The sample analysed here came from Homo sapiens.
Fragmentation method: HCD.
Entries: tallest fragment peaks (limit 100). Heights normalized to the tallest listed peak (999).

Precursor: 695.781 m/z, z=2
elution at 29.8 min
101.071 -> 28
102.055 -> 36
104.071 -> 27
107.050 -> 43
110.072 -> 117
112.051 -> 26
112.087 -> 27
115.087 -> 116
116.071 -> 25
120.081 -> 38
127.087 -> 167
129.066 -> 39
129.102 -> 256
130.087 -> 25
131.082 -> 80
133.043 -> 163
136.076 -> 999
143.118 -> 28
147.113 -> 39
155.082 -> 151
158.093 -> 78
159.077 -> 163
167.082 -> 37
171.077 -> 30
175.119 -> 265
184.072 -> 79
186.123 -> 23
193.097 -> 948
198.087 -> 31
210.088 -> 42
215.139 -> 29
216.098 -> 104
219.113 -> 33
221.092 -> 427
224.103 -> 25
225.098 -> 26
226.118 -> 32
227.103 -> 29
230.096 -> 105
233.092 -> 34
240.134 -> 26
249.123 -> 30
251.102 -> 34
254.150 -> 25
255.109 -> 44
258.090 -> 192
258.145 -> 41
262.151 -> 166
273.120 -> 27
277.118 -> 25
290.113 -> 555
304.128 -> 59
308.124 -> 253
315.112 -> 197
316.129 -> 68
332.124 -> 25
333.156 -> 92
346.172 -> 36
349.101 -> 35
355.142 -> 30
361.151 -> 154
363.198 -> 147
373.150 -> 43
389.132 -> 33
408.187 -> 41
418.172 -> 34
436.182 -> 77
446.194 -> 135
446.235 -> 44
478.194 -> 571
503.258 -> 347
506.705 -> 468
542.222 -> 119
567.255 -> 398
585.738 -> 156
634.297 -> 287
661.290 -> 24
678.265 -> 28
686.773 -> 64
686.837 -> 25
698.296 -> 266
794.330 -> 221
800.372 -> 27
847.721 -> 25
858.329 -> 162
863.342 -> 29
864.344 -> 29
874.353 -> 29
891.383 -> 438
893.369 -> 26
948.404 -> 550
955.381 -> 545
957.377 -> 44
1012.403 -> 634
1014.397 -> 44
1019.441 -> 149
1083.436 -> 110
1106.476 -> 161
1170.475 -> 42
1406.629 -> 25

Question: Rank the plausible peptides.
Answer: GYSAGPC[Carbamidomethyl]MGM[Oxidation]TSR (prob. 99%)

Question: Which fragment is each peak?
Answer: 175.119 -> y1, 262.151 -> y2, 363.198 -> y3, 567.255 -> y5, 698.296 -> y6, 858.329 -> y7, 955.381 -> y8, 478.194 -> y8^2+, 1012.403 -> y9, 506.705 -> y9^2+, 1083.436 -> y10, 542.222 -> y10^2+, 1170.475 -> y11, 585.738 -> y11^2+, 221.092 -> b2, 308.124 -> b3, 436.182 -> b5, 158.093 -> y1-NH3, 346.172 -> y3-NH3, 446.235 -> y4-CH4SO, 503.258 -> y5-CH4SO, 634.297 -> y6-CH4SO, 794.330 -> y7-CH4SO, 891.383 -> y8-CH4SO, 446.194 -> y8-CH4SO^2+, 948.404 -> y9-CH4SO, 1019.441 -> y10-CH4SO, 1106.476 -> y11-CH4SO, 290.113 -> b3-H2O, 361.151 -> b4-H2O, 418.172 -> b5-H2O, 193.097 -> a2, 408.187 -> a5, 686.773 -> p-H2O^2+, 101.071 -> int(AG-CO), 127.087 -> int(GP-CO), 129.066 -> int(AG), 131.082 -> int(SA-CO), 155.082 -> int(GP), 159.077 -> int(SA), 198.087 -> int(SAG-H2O), 216.098 -> int(SAG), 226.118 -> int(AGP), 230.096 -> int(PC[Carbamidomethyl]-CO), 233.092 -> int(YS-H2O), 251.102 -> int(YS), 258.090 -> int(PC[Carbamidomethyl]), 315.112 -> int(GPC[Carbamidomethyl]), 349.101 -> int(C[Carbamidomethyl]MG), 389.132 -> int(PC[Carbamidomethyl]M), 112.087 -> Imm-R-NH3, 133.043 -> Imm-C(cam), 136.076 -> Imm-Y

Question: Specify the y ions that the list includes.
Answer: y1, y2, y3, y5, y6, y7, y8, y9, y10 and y11.